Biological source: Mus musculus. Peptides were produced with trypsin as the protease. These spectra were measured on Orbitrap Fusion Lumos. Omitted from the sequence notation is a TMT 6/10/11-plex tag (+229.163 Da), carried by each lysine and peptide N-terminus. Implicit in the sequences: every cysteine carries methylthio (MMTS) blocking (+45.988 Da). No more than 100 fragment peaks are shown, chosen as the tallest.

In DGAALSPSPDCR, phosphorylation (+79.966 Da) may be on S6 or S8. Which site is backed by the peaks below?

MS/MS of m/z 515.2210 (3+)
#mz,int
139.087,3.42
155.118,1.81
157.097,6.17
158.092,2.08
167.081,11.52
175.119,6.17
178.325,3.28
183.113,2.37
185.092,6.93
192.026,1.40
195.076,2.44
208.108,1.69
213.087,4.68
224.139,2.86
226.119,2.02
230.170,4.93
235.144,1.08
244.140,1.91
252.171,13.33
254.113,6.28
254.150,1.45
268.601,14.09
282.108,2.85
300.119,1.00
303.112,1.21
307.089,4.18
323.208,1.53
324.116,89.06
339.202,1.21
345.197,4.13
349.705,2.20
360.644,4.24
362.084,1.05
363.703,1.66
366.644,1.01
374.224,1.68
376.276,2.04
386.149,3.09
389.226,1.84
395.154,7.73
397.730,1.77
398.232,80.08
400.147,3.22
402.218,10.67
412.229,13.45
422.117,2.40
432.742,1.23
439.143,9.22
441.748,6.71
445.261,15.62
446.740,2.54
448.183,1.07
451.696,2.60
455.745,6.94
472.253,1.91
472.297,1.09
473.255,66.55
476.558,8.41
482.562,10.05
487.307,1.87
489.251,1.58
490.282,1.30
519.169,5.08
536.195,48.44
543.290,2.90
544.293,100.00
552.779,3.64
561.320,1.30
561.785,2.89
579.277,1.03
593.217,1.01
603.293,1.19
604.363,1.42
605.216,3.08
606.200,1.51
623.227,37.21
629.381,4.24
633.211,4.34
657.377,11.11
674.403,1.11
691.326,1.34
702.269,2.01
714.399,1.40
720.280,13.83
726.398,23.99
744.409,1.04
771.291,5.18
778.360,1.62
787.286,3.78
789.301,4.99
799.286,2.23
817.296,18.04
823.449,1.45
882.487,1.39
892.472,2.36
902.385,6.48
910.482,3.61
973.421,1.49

S6 carries the modification: DGAALS(ph)PSPDCR. When tested against y6(2+) at 360.644, y5 at 623.227 and y6 at 720.280, the placement at S6 holds and the placement at S8 does not.

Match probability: 0.99
Annotated peaks:
* 157.097 = internal PS-CO
* 158.092 = y1-NH3
* 167.081 = internal PS-H2O
* 175.119 = y1
* 185.092 = internal PS
* 213.087 = internal PD
* 230.170 = tag ion
* 268.601 = y4(2+)
* 282.108 = internal SPD-H2O
* 300.119 = internal SPD
* 303.112 = y5-H2O(2+)
* 307.089 = y2-NH3
* 324.116 = y2
* 345.197 = b1
* 360.644 = y6(2+)
* 362.084 = internal PDC
* 374.224 = a2
* 395.154 = y7-H3PO4(2+)
* 402.218 = b2
* 422.117 = y3-NH3
* 439.143 = y3
* 445.261 = a3
* 451.696 = y8-H3PO4(2+)
* 473.255 = b3
* 482.562 = precursor-H3PO4(3+)
* 519.169 = y4-NH3
* 536.195 = y4
* 544.293 = b4
* 605.216 = y5-H2O
* 606.200 = y5-NH3
* 623.227 = y5
* 629.381 = a5
* 657.377 = b5
* 702.269 = y6-H2O
* 720.280 = y6
* 726.398 = b6-H3PO4
* 789.301 = y7-H3PO4
* 823.449 = b7-H3PO4
* 902.385 = y8-H3PO4
* 910.482 = b8-H3PO4
* 973.421 = y9-H3PO4